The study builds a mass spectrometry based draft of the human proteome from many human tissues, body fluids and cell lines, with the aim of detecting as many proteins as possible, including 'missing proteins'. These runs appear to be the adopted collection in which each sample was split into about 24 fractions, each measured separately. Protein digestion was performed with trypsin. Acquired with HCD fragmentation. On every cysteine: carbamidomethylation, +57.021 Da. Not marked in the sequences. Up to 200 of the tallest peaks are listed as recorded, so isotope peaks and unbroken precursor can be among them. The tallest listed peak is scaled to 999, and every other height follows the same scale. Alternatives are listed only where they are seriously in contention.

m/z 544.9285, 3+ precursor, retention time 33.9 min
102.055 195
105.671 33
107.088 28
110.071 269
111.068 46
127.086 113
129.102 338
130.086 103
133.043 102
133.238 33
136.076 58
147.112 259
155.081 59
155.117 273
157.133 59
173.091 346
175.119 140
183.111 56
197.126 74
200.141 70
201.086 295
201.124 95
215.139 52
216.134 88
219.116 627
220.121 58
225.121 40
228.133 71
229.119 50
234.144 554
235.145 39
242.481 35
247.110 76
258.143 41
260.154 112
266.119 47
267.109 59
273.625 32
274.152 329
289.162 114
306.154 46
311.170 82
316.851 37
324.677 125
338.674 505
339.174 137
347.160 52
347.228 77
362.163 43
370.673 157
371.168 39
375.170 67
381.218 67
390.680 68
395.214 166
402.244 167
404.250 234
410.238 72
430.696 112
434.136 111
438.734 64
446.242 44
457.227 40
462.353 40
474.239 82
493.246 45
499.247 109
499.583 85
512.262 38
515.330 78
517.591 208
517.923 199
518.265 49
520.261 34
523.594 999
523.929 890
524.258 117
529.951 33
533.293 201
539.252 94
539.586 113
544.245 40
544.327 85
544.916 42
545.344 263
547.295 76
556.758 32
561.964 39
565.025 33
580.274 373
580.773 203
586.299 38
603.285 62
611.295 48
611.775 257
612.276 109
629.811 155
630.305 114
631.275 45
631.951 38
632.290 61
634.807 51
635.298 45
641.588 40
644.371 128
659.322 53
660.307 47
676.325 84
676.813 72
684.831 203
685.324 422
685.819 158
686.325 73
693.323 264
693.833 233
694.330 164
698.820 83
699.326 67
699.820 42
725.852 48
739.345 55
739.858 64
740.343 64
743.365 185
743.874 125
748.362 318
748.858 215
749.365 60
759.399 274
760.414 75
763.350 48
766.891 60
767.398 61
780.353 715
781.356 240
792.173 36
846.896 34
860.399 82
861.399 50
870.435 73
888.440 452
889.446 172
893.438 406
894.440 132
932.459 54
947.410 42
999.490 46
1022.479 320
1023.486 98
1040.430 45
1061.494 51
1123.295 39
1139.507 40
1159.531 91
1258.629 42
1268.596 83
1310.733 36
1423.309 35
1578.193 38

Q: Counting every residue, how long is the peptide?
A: Number of residues: 14.

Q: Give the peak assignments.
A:
102.06: imm(E)
110.07: imm(H)
129.10: y1-H2O
130.09: y1-NH3
133.04: imm(C(cam))
147.11: y1
183.11: b2-CH4SO
200.14: internal VQ-CO
201.12: internal LS
216.13: y2-H2O
219.12: a2
220.12: a2 13C
228.13: internal VQ
234.14: y2
235.15: y2 13C
247.11: b2
258.14: y5-H2O^2
267.11: internal HE
306.15: b5^2
311.17: b3-CH4SO
347.16: y6^2
347.23: y3
362.16: b6-NH3^2
370.67: b6^2
375.17: b3
390.68: y7^2
404.25: y4
410.24: b4-CH4SO
434.14: internal SCEG
446.24: a4
474.24: b4
523.59: parent-CH4SO^3
523.93: parent-CH4SO^3 13C
533.29: y5
539.25: parent-NH3^3
539.59: parent-NH3^3 13C
547.30: b5-CH4SO
580.27: y10^2
580.77: y10^2 13C
611.30: b5
629.81: y11^2
684.83: y12-H2O^2
685.32: y12-NH3^2
693.32: y6
694.33: y6 13C
740.34: b6
743.37: y13^2
780.35: y7
781.36: y7 13C
893.44: y8
894.44: y8 13C
1022.48: y9
1023.49: y9 13C
1159.53: y10

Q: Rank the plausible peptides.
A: M[+15.9949]VQVHELSCEGISK - high